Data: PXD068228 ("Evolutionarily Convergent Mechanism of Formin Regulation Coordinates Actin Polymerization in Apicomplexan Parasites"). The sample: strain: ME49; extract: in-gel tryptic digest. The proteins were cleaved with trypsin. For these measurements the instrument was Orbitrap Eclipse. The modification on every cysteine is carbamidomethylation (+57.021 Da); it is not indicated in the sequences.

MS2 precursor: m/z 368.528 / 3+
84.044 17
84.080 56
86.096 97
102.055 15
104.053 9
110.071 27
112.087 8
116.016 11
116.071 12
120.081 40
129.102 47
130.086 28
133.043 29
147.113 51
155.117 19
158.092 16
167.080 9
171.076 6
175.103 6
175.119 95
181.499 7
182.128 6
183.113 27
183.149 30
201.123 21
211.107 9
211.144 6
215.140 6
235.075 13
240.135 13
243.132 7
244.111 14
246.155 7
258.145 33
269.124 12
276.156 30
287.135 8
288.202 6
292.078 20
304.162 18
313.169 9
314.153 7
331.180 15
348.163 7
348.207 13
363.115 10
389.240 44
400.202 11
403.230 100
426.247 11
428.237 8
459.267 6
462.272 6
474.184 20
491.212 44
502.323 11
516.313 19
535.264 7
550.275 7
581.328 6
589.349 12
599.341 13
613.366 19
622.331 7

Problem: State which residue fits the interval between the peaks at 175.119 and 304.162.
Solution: The spacing comes out at 129.043. That corresponds to glutamate (E), residue mass 129.043.

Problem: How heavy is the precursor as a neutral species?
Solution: 1102.562 Da, calculated as (m/z − 1.00728) × 3.

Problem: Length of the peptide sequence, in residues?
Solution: Residue count: 9.

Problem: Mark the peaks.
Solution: 175.119 y1 +R; 304.162 y2 +E; 403.230 y3 +V; 516.313 y4 +I; 613.366 y5 +P; 331.180 b3 +KAM; 491.212 b4 +C; 158.092 y1-NH3; 287.135 y2-NH3; 182.128 b2-H2O; 183.113 b2-NH3; 313.169 b3-H2O; 314.153 b3-NH3; 474.184 b4-NH3; 363.115 AMC internal; 84.044 imm(E-H2O); 84.080 imm(K-NH3); 86.096 imm(L/I); 102.055 imm(E); 104.053 imm(M); 112.087 imm(R-NH3); 133.043 imm(C(cam))

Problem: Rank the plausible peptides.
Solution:
1. KAMCPIVER	very high, 99%